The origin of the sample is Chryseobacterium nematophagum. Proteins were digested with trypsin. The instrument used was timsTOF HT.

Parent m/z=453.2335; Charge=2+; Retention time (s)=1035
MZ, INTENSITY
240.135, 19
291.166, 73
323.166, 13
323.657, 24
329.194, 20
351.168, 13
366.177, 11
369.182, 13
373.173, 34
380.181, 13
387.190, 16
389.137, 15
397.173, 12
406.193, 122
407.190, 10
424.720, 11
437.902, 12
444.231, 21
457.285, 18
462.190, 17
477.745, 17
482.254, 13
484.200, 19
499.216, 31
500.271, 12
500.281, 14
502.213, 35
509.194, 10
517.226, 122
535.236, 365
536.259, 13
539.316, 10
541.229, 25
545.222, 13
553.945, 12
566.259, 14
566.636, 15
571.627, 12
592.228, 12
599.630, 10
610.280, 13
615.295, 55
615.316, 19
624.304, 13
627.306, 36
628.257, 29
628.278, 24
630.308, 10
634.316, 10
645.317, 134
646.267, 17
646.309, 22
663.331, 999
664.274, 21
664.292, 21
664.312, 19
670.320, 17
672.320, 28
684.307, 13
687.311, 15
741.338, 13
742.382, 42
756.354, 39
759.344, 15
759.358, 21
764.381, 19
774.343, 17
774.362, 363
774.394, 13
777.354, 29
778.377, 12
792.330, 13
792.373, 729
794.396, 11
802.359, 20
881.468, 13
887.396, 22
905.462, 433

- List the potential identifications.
  LEKEDGSK
Estimated probability: 0.99
Next best: none found

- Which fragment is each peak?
  y3 at 291.166; y4 at 406.193; y5 at 535.236; y6 at 663.331; y7 at 792.373; b4 at 500.271; b5 at 615.295; b6 at 672.320; b7 at 759.358; b7²⁺ at 380.181; y5-H2O at 517.226; y6-H2O at 645.317; y6-NH3 at 646.309; y6-H2O²⁺ at 323.166; y6-NH3²⁺ at 323.657; y7-H2O at 774.362; b7-H2O at 741.338; p-H2O²⁺ at 444.231; p at 905.462; internal KED at 373.173; internal EKE at 387.190; internal EKED at 502.213

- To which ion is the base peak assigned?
  At m/z 663.331 the ion is y6, which denotes the last 6 residues (KEDGSK), charge 1+.

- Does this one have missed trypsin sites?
  Missed after K3; count 1.